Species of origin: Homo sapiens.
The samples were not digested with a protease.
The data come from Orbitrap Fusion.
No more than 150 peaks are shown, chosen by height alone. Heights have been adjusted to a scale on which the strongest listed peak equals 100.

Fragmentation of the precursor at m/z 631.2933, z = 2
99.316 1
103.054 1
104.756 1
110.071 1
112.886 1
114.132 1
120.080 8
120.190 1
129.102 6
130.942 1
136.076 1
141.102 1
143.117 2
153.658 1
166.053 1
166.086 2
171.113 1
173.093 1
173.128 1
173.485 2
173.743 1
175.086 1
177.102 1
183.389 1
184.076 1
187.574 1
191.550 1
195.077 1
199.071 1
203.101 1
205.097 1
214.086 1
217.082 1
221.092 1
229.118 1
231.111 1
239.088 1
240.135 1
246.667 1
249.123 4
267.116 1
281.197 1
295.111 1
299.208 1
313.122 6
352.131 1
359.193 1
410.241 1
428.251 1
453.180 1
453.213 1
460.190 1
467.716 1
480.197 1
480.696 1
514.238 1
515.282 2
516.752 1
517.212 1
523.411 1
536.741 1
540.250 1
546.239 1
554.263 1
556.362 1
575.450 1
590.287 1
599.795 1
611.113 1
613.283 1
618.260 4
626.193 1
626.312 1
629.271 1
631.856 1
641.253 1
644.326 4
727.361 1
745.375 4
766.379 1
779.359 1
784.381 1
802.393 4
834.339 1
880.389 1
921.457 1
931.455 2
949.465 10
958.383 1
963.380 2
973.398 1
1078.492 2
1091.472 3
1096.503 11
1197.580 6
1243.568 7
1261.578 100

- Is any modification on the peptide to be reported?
  Yes. What should be reported: oxidation on M10.

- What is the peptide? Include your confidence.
  GLKESETGFM(ox)F
Est. probability: 99%

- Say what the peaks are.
  166.09 is y1, 313.12 is y2, 460.19 is y3, 517.21 is y4, 618.26 is y5, 834.34 is y7, 963.38 is y8, 1091.47 is y9, 546.24 is y9(2+), 171.11 is b2, 299.21 is b3, 428.25 is b4, 515.28 is b5, 644.33 is b6, 745.38 is b7, 802.39 is b8, 949.47 is b9, 1096.50 is b10, 249.12 is y2-CH4SO, 295.11 is y2-H2O, 453.21 is y4-CH4SO, 554.26 is y5-CH4SO, 514.24 is y9-CH4SO(2+), 281.20 is b3-H2O, 410.24 is b4-H2O, 626.31 is b6-H2O, 727.36 is b7-H2O, 784.38 is b8-H2O, 931.46 is b9-H2O, 1078.49 is b10-H2O, 143.12 is a2, 1261.58 is precursor, 352.13 is int GFM(ox), 453.18 is int TGFM(ox), 120.08 is immonium F